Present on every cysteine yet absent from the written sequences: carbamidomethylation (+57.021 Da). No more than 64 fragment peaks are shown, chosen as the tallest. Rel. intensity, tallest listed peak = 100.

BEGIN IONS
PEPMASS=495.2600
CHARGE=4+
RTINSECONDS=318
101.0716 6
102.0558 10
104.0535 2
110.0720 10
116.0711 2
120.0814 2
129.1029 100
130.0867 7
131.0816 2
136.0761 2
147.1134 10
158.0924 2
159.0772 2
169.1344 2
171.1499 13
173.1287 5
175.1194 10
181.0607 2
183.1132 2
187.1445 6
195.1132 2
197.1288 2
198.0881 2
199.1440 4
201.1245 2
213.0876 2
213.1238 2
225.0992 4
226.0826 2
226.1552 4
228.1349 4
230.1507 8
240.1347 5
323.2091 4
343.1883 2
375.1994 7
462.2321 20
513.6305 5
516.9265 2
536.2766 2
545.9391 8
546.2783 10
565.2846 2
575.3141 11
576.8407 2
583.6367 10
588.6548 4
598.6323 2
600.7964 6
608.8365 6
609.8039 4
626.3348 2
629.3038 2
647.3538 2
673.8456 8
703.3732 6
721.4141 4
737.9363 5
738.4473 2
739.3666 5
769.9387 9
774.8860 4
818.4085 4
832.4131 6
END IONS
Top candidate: TKISAMKEEKEQLSAER [very high, 99%]
Molecular formula: C82H144N24O30S; Precursor error: -4.6 ppm; Explained intensity: 38%; Bond coverage: 13 of 16; Species: Homo sapiens; Observed mass: 1977.011 Da; Residues the ladder does not order: E8-K10, A15-E16
Fragment ions: 175.12: y1 | 375.20: y3 | 462.23: y4 | 575.31: y5 | 703.37: y6 | 832.41: y7 | 609.80: y10^2+ | 673.85: y11^2+ | 739.37: y12^2+ | 774.89: y13^2+ | 516.93: y13^3+ | 818.41: y14^2+ | 545.94: y14^3+ | 583.64: y15^3+ | 626.33: y16^3+ | 230.15: b2 | 158.09: y1-17 | 343.19: y6-18^2+ | 536.28: y9-18^2+ | 600.80: y10-18^2+ | 213.12: b2-17 | 101.07: immonium Q | 102.06: immonium E | 104.05: immonium M | 546.28: y14^3+ iso1

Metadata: Biological source: Homo sapiens. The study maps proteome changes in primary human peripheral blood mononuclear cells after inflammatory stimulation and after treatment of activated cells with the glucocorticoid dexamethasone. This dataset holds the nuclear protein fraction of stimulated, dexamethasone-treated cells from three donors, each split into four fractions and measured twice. Experimental condition: material: peripheral blood mononuclear cells; treatment: inflammatory stimulation plus dexamethasone; extract: nuclear proteins; method: Q Exactive LC-MS/MS. Protease used: trypsin. Which fragmentation method? HCD.